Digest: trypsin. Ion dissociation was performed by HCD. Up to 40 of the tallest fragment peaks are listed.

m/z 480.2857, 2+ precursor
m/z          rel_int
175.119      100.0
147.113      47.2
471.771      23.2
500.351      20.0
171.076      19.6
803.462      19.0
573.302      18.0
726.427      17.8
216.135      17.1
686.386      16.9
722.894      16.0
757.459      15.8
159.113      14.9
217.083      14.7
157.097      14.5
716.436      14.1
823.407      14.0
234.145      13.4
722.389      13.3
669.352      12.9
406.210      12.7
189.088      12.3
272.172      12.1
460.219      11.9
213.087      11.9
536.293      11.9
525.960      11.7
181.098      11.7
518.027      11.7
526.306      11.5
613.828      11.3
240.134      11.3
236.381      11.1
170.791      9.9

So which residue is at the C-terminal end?
Arginine [R].

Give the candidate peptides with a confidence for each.
1. RSSELLVR [0.99]

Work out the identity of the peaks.
- y1, 175.119
- b4, 460.219
- prec-NH3++, 471.771
- y4, 500.351
- b5, 573.302
- b6-NH3, 669.352
- b6, 686.386
- y6, 716.436
- y7, 803.462

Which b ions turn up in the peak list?
b4, b5 and b6.

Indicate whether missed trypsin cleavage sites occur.
Uncut after R1; total 1.

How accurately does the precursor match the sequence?
The calculated m/z comes out at 480.2853, for an error of +0.9 ppm.

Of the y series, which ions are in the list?
y1, y4, y6 and y7.